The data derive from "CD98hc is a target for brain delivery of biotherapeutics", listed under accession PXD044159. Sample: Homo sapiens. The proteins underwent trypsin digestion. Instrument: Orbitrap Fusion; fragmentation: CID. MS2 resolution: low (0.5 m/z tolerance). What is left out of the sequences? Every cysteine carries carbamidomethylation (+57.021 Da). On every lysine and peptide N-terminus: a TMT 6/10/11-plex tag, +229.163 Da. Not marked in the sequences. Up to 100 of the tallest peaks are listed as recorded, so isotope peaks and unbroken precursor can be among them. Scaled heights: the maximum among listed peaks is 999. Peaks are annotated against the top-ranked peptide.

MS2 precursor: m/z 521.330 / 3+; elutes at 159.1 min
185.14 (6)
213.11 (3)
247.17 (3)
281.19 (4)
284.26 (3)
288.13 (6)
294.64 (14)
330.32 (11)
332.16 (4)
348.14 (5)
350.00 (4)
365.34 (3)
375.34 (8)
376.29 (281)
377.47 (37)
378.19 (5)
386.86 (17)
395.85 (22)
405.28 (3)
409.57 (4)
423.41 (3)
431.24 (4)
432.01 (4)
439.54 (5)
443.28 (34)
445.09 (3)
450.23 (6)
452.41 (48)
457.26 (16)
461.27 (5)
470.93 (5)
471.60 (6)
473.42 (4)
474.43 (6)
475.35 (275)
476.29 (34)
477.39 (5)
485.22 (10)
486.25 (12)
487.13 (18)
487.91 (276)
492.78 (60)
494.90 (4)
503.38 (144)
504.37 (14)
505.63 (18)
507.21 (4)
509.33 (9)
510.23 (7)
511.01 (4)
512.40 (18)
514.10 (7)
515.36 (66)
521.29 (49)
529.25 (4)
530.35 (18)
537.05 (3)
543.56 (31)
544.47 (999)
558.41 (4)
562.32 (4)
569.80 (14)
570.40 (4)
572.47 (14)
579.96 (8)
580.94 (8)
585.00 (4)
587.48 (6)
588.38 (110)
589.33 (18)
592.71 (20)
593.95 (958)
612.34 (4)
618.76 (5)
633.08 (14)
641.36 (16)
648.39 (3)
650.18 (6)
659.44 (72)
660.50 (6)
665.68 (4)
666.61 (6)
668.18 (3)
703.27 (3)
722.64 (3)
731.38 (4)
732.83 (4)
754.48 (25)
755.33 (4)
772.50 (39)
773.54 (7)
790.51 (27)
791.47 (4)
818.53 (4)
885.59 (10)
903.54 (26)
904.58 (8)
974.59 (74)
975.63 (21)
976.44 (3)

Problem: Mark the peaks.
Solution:
376.29: y1 +K
475.35: y2 +V
588.38: y3 +I
790.51: y5 +MA
395.85: y5 2+
772.50: b5
974.59: b7 +MA
487.91: b7 2+
593.95: b9 2+ +IV
754.48: b5-H2O
544.47: b8 2+ or a3
515.36: prec-H2O 3+
377.47: y1 isotope
476.29: y2 isotope
589.33: y3 isotope
755.33: b5-H2O isotope
773.54: b5 isotope
791.47: y5 isotope
975.63: b7 isotope

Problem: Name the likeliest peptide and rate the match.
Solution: TIQSIMAIVK (confidence 99%)